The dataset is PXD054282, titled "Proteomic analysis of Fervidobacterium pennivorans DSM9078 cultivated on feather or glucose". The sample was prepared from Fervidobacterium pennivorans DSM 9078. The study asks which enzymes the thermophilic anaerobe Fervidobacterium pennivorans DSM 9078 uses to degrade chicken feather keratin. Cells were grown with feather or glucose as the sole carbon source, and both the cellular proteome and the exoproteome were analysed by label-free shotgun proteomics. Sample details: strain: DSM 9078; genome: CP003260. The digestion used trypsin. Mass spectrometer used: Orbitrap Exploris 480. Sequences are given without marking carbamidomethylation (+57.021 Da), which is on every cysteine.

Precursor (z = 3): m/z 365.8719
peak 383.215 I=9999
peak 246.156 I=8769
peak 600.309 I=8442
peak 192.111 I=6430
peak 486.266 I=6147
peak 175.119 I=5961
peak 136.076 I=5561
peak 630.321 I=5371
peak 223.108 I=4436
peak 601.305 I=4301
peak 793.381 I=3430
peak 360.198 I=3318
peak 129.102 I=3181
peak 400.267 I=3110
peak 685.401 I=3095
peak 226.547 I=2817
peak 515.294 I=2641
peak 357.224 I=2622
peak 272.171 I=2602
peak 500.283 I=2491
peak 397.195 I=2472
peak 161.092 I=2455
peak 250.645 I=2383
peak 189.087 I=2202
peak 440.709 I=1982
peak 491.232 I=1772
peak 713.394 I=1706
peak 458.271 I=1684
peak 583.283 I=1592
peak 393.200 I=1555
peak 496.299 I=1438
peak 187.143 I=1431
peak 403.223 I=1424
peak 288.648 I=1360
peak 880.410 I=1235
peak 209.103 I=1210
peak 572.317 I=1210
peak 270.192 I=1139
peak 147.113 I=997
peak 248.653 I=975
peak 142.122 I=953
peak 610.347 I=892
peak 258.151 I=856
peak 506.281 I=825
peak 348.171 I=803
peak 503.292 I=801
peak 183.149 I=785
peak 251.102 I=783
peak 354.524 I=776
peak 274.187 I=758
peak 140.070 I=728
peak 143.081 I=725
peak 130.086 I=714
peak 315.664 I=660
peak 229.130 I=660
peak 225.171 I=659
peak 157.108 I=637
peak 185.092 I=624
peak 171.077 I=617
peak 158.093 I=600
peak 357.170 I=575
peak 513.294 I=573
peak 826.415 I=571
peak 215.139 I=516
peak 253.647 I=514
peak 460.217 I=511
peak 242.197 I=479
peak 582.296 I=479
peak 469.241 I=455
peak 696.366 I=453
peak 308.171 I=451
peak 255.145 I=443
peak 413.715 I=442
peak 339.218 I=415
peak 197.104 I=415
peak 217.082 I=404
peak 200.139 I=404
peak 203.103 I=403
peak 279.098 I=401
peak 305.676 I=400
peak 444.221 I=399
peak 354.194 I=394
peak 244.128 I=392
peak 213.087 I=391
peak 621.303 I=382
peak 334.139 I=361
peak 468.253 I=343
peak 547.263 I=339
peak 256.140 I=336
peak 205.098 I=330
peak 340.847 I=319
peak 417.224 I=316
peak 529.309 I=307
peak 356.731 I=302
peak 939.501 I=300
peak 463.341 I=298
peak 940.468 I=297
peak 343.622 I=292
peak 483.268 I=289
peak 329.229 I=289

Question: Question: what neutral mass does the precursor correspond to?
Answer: Multiplying (m/z − 1.00728) by 3 gives a neutral mass of 1094.594 Da.

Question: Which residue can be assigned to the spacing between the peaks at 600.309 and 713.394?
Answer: Delta = 113.085; match: leucine or isoleucine (L/I) (residue mass 113.084).

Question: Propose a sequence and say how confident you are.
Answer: RLSENLHAR [almost certain]

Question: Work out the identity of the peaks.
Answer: {"157.108": "y1-H2O", "158.093": "y1-NH3", "175.119": "y1", "189.087": "int SE-CO", "192.111": "y3^2", "209.103": "int HA", "217.082": "int SE", "229.130": "y2-NH3", "242.197": "a2", "246.156": "y2", "248.653": "y4^2", "270.192": "b2", "305.676": "y5^2", "329.229": "a3", "357.224": "b3", "360.198": "prec-NH3^3", "383.215": "y3", "413.715": "y7^2", "458.271": "a4", "468.253": "b4-H2O", "469.241": "b4-NH3", "486.266": "b4", "496.299": "y4", "572.317": "a5", "582.296": "b5-H2O", "583.283": "b5-NH3", "600.309": "b5", "610.347": "y5", "685.401": "a6", "696.366": "b6-NH3", "713.394": "b6", "826.415": "y7", "939.501": "y8"}
Probable second peptide in the scan: ITSYDDKPR (3+), giving b2 215.139, y2 272.171, y3 400.267, y4 515.294, y5 630.321, y6 793.381, y7 880.410